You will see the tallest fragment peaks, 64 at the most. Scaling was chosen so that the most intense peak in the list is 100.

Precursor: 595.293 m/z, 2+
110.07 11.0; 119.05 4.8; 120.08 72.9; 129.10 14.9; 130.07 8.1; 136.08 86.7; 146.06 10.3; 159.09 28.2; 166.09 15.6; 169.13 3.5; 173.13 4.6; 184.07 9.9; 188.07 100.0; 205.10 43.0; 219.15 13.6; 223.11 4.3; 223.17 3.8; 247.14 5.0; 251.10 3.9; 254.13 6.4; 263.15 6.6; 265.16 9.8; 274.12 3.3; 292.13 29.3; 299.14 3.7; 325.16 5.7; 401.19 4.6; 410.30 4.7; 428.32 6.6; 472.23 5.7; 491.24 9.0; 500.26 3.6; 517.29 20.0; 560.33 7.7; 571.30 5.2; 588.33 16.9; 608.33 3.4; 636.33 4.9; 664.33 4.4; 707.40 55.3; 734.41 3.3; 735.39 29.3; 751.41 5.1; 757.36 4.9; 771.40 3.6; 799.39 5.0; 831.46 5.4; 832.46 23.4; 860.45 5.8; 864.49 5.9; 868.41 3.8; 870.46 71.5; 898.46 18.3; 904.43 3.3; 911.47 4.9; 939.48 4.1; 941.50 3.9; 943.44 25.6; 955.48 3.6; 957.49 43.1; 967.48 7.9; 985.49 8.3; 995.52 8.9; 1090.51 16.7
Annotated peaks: 205.10: y1 +W; 292.13: y2 +S; 943.44: y7; 1090.51: y8 +F; 247.14: b2 +VF; 517.29: b4 +NR; 588.33: b5 +A; 735.39: b6 +F; 898.46: b7 +Y; 985.49: b8 +S; 274.12: y2-H2O; 500.26: b4-NH3; 571.30: b5-NH3; 967.48: b8-H2O; 219.15: a2; 560.33: a5; 707.40: a6; 870.46: a7; 957.49: a8; 223.11: int YS-CO; 251.10: int YS; 120.08: F immonium; 136.08: Y immonium; 159.09: W immonium
Putative peptide: VFNRAFYSW
Confidence: confident
Mods: none | Share of listed intensity explained: 63% | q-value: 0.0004 | Taxon: Homo sapiens | Neutral mass: 1188.571 Da

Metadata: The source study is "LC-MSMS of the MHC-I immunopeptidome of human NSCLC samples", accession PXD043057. The sample derives from Homo sapiens. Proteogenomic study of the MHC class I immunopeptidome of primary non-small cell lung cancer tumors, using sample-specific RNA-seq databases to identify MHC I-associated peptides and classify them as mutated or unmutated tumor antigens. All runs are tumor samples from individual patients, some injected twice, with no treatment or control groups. These peptides were analyzed without prior protease digestion. The instrument in this experiment was orbitrap.